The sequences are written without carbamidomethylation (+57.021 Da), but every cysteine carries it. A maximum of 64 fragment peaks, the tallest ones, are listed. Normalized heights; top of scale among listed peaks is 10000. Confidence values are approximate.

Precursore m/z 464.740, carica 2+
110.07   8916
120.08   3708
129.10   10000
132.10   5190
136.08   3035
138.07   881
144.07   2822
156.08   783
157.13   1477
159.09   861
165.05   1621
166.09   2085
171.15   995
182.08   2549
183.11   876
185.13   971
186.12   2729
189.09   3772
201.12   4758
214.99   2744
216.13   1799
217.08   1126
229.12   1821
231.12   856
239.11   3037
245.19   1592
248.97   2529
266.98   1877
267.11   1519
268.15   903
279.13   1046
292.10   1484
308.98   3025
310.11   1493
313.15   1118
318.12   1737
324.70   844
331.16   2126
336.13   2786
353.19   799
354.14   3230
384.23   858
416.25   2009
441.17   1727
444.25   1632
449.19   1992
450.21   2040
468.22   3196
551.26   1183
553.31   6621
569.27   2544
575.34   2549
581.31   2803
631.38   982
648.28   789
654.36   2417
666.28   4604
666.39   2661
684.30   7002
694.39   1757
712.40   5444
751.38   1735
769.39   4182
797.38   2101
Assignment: DTHSKDLL
Assignment confidence: secure
Mods: none | Calculated mass: 927.4662 Da | Matched intensity: 43% | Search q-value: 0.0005 | Species: Caenorhabditis elegans | Observed mass: 927.465 Da | Order taken from the database: D1-T2
What each peak is: [(110.07, "imm. H"), (132.10, "y1"), (189.09, "a2"), (217.08, "b2"), (245.19, "y2"), (313.15, "internal-SKD-18"), (331.16, "internal-SKD"), (336.13, "b3-18"), (353.19, "internal-HSK"), (354.14, "b3"), (441.17, "b4"), (444.25, "internal-SKDL"), (468.22, "internal-HSKD"), (551.26, "b5-18"), (569.27, "b5"), (575.34, "y5"), (666.28, "b6-18"), (684.30, "b6"), (694.39, "y6-18"), (712.40, "y6"), (769.39, "a7"), (797.38, "b7")]

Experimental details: organism=Caenorhabditis elegans. Sample details: strain: syp-4::ha(ie29); gfp::cosa-1(meIs8); genotype: HA-tagged SYP-4, GFP-tagged COSA-1; material: meiotic nuclei from germline; time: young adult (48 hours after L1); medium: peptone-enriched nematode growth medium with E. coli OP50; treatment: bait: anti-HA antibody (SYP-4::HA); extract: anti-HA immunoprecipitation, in-gel digestion. Enzyme: chymotrypsin.